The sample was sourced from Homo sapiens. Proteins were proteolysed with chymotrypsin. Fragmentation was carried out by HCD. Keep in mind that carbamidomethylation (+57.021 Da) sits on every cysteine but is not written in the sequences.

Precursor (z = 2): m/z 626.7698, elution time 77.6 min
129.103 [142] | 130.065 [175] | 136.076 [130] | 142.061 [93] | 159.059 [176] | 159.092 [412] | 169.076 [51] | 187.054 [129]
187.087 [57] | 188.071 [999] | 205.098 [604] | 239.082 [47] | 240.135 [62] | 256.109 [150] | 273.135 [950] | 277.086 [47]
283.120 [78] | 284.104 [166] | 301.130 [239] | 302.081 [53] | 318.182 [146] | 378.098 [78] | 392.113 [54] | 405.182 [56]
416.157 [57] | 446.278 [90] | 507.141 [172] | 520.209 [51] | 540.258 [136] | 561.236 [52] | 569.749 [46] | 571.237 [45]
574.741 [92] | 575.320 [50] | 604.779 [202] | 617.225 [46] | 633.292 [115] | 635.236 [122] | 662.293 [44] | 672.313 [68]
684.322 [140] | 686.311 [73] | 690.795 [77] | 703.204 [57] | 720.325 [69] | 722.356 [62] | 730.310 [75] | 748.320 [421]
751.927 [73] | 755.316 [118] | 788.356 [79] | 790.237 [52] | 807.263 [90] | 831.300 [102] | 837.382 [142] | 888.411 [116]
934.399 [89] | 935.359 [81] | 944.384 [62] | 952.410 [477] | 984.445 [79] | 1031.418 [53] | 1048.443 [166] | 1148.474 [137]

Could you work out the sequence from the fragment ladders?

The neutral mass of the precursor (m/z 626.7698, 2+) is 1251.525 Da.

Reading from the C-terminal end, the y series starts at water plus a proton (19.018):
y1 205.098: +186.080 = W
y2 318.182: +113.084 = L/I
y3 446.278: +128.096 = K
y4 575.320: +129.042 = E
y5 722.356: +147.036 = M(+15.99)
y6 837.382: +115.026 = D
y7 952.410: +115.028 = D
MH+ - last y ion: 300.12 = perhaps H + Y, or N + W (order unknown)

The b ions, taken from the N-terminus, build up from a proton (1.007):
b2 301.130: +300.123 = perhaps H + Y, or N + W (order unknown)
b3 416.157: +115.027 = D
b ion 807.263: +391.106 = a stretch that the mass alone does not identify
b ion 935.359: +128.096 = K
b ion 1048.443: +113.084 = L/I
From the final b ion to the whole peptide (MH+ minus water): 186.08 = W

These steps get as far as [300.123 Da]DDM(ox)EKLW, leaving the gaps open. L stands for leucine or isoleucine, which have the same mass.

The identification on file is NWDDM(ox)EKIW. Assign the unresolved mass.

300.123: NW, 300.122 by calculation
Calculated mass 1251.523 Da; observed 1251.525 Da.

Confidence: 99%
Assignments: y1 205.10, y2 318.18, y3 446.28, y4 575.32, y5 722.36, y6 837.38, y7 952.41, y8 2+ 569.75, b2 301.13, b3 416.16, b6 807.26, b7 935.36, b8 1048.44, y1-H2O 187.09, y7-CH4SO 888.41, y7-H2O 934.40, y8-NH3 2+ 561.24, b2-H2O 283.12, b2-NH3 284.10, b6-NH3 790.24, b8-CH4SO 984.45, b8-NH3 1031.42, a2 273.14, internal M(ox)E 277.09, internal DDM(ox) 378.10, internal DM(ox)E 392.11, internal M(ox)EK 405.18, internal DDM(ox)E 507.14, internal DM(ox)EK 520.21, Imm-W 159.09